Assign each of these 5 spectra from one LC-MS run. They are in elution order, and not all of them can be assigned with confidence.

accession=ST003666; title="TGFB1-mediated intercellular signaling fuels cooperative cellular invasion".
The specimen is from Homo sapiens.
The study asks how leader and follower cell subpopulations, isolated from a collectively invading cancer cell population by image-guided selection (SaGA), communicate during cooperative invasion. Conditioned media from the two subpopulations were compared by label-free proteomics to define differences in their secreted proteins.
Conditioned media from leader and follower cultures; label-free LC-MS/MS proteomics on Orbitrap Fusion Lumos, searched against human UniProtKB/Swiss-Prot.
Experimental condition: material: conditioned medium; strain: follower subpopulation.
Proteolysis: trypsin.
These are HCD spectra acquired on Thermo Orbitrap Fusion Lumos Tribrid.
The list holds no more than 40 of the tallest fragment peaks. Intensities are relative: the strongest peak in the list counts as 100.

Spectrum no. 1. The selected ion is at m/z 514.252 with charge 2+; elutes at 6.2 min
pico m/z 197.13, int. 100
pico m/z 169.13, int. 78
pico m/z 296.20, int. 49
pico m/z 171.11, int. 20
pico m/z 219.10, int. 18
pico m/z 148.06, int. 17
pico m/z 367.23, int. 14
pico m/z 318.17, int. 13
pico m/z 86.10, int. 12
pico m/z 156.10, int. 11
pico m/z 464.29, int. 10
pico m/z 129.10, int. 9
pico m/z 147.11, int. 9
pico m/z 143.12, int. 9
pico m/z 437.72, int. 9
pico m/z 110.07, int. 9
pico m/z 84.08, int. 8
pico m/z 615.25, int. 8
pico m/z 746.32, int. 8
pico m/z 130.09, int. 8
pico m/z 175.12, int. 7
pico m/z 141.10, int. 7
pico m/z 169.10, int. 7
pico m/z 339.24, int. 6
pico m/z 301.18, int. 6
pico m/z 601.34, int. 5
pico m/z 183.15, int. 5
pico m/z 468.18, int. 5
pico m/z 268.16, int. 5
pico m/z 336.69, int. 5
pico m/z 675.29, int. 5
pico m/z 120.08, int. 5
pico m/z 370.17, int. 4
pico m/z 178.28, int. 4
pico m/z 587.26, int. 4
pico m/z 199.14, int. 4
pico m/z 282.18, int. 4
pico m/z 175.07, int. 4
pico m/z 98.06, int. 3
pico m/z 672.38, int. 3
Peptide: APLAAGC(+57.02)PDR
Conf.: 0.55
Fragment assignments:
pico m/z 197.13, int. 100 <?>
pico m/z 169.13, int. 78 <?>
pico m/z 296.20, int. 49 <?>
pico m/z 171.11, int. 20 <?>
pico m/z 219.10, int. 18 <?>
pico m/z 148.06, int. 17 <?>
pico m/z 367.23, int. 14 <?>
pico m/z 318.17, int. 13 <?>
pico m/z 86.10, int. 12 <immonium L/I>
pico m/z 156.10, int. 11 <?>
pico m/z 464.29, int. 10 <?>
pico m/z 129.10, int. 9 <?>
pico m/z 147.11, int. 9 <?>
pico m/z 143.12, int. 9 <?>
pico m/z 437.72, int. 9 <?>
pico m/z 110.07, int. 9 <?>
pico m/z 84.08, int. 8 <?>
pico m/z 615.25, int. 8 <?>
pico m/z 746.32, int. 8 <y7>
pico m/z 130.09, int. 8 <?>
pico m/z 175.12, int. 7 <y1>
pico m/z 141.10, int. 7 <a2>
pico m/z 169.10, int. 7 <b2>
pico m/z 339.24, int. 6 <?>
pico m/z 301.18, int. 6 <?>
pico m/z 601.34, int. 5 <?>
pico m/z 183.15, int. 5 <?>
pico m/z 468.18, int. 5 <?>
pico m/z 268.16, int. 5 <?>
pico m/z 336.69, int. 5 <?>
pico m/z 675.29, int. 5 <y6>
pico m/z 120.08, int. 5 <?>
pico m/z 370.17, int. 4 <y3-NH3>
pico m/z 178.28, int. 4 <?>
pico m/z 587.26, int. 4 <?>
pico m/z 199.14, int. 4 <?>
pico m/z 282.18, int. 4 <b3>
pico m/z 175.07, int. 4 <?>
pico m/z 98.06, int. 3 <?>
pico m/z 672.38, int. 3 <?>

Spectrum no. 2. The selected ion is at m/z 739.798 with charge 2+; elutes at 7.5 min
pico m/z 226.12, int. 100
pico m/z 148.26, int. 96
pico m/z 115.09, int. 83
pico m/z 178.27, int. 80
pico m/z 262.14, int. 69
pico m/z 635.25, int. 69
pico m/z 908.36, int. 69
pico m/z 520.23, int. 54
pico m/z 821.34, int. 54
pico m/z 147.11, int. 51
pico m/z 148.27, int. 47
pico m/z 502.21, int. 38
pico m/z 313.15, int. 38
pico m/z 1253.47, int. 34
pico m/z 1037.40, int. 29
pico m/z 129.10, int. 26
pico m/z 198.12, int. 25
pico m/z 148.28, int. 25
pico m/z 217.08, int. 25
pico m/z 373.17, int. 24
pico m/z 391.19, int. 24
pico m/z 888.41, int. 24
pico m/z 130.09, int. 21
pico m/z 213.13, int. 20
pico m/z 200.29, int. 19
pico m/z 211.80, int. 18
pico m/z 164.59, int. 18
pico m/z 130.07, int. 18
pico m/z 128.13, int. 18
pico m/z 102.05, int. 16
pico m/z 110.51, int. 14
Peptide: PQSEESWDEEDK
Conf.: 0.99
Fragment assignments:
pico m/z 226.12, int. 100 <b2>
pico m/z 148.26, int. 96 <?>
pico m/z 115.09, int. 83 <?>
pico m/z 178.27, int. 80 <?>
pico m/z 262.14, int. 69 <y2>
pico m/z 635.25, int. 69 <y5>
pico m/z 908.36, int. 69 <y7>
pico m/z 520.23, int. 54 <y4>
pico m/z 821.34, int. 54 <y6>
pico m/z 147.11, int. 51 <y1>
pico m/z 148.27, int. 47 <?>
pico m/z 502.21, int. 38 <y4-H2O>
pico m/z 313.15, int. 38 <b3>
pico m/z 1253.47, int. 34 <y10>
pico m/z 1037.40, int. 29 <y8>
pico m/z 129.10, int. 26 <y1-H2O>
pico m/z 198.12, int. 25 <a2>
pico m/z 148.28, int. 25 <?>
pico m/z 217.08, int. 25 <int(SE)>
pico m/z 373.17, int. 24 <y3-H2O>
pico m/z 391.19, int. 24 <y3>
pico m/z 888.41, int. 24 <?>
pico m/z 130.09, int. 21 <y1-NH3>
pico m/z 213.13, int. 20 <?>
pico m/z 200.29, int. 19 <?>
pico m/z 211.80, int. 18 <?>
pico m/z 164.59, int. 18 <?>
pico m/z 130.07, int. 18 <?>
pico m/z 128.13, int. 18 <?>
pico m/z 102.05, int. 16 <immonium E>
pico m/z 110.51, int. 14 <?>

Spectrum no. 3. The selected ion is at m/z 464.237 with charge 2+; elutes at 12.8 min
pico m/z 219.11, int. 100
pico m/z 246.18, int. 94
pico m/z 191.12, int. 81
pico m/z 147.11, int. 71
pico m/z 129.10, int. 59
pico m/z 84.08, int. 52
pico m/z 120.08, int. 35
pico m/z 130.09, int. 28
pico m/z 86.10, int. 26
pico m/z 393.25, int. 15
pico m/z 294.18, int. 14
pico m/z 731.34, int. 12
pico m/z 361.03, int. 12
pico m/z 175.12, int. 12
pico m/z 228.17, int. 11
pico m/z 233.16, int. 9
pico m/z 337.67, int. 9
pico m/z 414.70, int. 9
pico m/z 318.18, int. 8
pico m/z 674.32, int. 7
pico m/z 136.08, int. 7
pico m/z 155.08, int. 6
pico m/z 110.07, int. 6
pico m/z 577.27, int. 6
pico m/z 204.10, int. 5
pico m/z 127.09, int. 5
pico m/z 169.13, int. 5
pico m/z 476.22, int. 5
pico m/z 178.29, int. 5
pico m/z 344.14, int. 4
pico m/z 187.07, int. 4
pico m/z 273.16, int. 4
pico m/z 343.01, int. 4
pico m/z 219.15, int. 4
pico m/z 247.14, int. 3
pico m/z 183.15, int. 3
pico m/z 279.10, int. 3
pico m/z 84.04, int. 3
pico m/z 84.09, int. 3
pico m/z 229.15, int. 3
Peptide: VPGPTWDR
Conf.: 0.90
Fragment assignments:
pico m/z 219.11, int. 100 <?>
pico m/z 246.18, int. 94 <?>
pico m/z 191.12, int. 81 <?>
pico m/z 147.11, int. 71 <?>
pico m/z 129.10, int. 59 <?>
pico m/z 84.08, int. 52 <?>
pico m/z 120.08, int. 35 <?>
pico m/z 130.09, int. 28 <?>
pico m/z 86.10, int. 26 <?>
pico m/z 393.25, int. 15 <?>
pico m/z 294.18, int. 14 <?>
pico m/z 731.34, int. 12 <y6>
pico m/z 361.03, int. 12 <?>
pico m/z 175.12, int. 12 <y1>
pico m/z 228.17, int. 11 <?>
pico m/z 233.16, int. 9 <?>
pico m/z 337.67, int. 9 <y5(2+)>
pico m/z 414.70, int. 9 <y7(2+)>
pico m/z 318.18, int. 8 <?>
pico m/z 674.32, int. 7 <y5>
pico m/z 136.08, int. 7 <?>
pico m/z 155.08, int. 6 <?>
pico m/z 110.07, int. 6 <?>
pico m/z 577.27, int. 6 <y4>
pico m/z 204.10, int. 5 <?>
pico m/z 127.09, int. 5 <?>
pico m/z 169.13, int. 5 <a2>
pico m/z 476.22, int. 5 <y3>
pico m/z 178.29, int. 5 <?>
pico m/z 344.14, int. 4 <?>
pico m/z 187.07, int. 4 <?>
pico m/z 273.16, int. 4 <?>
pico m/z 343.01, int. 4 <?>
pico m/z 219.15, int. 4 <?>
pico m/z 247.14, int. 3 <?>
pico m/z 183.15, int. 3 <?>
pico m/z 279.10, int. 3 <?>
pico m/z 84.04, int. 3 <?>
pico m/z 84.09, int. 3 <?>
pico m/z 229.15, int. 3 <?>

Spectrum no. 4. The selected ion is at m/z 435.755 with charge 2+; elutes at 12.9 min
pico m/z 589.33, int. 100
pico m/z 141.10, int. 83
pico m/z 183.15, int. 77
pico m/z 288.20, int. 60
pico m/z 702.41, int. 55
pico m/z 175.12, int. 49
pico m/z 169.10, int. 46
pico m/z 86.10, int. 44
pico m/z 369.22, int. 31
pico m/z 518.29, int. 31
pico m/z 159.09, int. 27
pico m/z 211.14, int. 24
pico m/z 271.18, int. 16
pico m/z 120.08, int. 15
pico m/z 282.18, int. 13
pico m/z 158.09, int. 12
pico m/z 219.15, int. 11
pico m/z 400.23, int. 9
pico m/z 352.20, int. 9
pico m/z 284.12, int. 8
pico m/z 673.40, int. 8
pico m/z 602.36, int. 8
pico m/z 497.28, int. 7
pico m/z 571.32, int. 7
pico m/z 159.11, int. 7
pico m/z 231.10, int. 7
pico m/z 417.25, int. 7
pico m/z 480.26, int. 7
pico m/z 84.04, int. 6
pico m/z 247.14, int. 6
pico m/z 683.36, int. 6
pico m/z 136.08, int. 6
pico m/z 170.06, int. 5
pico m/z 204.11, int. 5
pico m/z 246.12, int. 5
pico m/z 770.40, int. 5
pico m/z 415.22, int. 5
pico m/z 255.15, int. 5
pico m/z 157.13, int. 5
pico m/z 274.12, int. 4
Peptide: APLATELR
Conf.: 0.99
Fragment assignments:
pico m/z 589.33, int. 100 <y5>
pico m/z 141.10, int. 83 <a2>
pico m/z 183.15, int. 77 <int(PL-CO)>
pico m/z 288.20, int. 60 <y2>
pico m/z 702.41, int. 55 <y6>
pico m/z 175.12, int. 49 <y1>
pico m/z 169.10, int. 46 <b2>
pico m/z 86.10, int. 44 <immonium L/I>
pico m/z 369.22, int. 31 <?>
pico m/z 518.29, int. 31 <y4>
pico m/z 159.09, int. 27 <?>
pico m/z 211.14, int. 24 <int(PL)>
pico m/z 271.18, int. 16 <y2-NH3>
pico m/z 120.08, int. 15 <?>
pico m/z 282.18, int. 13 <b3>
pico m/z 158.09, int. 12 <y1-NH3>
pico m/z 219.15, int. 11 <?>
pico m/z 400.23, int. 9 <y7(2+)>
pico m/z 352.20, int. 9 <?>
pico m/z 284.12, int. 8 <?>
pico m/z 673.40, int. 8 <?>
pico m/z 602.36, int. 8 <?>
pico m/z 497.28, int. 7 <?>
pico m/z 571.32, int. 7 <y5-H2O>
pico m/z 159.11, int. 7 <?>
pico m/z 231.10, int. 7 <int(TE)>
pico m/z 417.25, int. 7 <y3>
pico m/z 480.26, int. 7 <?>
pico m/z 84.04, int. 6 <immonium E-H2O>
pico m/z 247.14, int. 6 <?>
pico m/z 683.36, int. 6 <?>
pico m/z 136.08, int. 6 <?>
pico m/z 170.06, int. 5 <?>
pico m/z 204.11, int. 5 <?>
pico m/z 246.12, int. 5 <?>
pico m/z 770.40, int. 5 <?>
pico m/z 415.22, int. 5 <int(LATE)>
pico m/z 255.15, int. 5 <?>
pico m/z 157.13, int. 5 <?>
pico m/z 274.12, int. 4 <?>

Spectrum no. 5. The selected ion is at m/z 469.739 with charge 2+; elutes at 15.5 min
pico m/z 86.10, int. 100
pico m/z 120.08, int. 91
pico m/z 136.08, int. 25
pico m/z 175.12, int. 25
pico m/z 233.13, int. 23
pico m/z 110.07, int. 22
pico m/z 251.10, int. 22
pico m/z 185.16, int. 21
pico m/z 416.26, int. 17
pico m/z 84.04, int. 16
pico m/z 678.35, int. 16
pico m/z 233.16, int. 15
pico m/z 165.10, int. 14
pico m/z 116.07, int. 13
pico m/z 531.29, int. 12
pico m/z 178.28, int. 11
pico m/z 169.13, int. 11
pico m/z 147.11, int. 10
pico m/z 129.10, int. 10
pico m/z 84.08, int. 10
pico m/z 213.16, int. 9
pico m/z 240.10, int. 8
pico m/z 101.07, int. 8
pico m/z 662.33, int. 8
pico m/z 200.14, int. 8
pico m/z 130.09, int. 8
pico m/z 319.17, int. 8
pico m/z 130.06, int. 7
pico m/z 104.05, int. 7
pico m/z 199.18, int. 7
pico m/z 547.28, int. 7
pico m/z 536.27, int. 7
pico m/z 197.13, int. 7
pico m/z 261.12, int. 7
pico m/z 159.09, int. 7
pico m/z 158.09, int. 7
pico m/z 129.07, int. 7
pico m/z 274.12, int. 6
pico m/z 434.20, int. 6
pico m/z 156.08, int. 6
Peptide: no confident match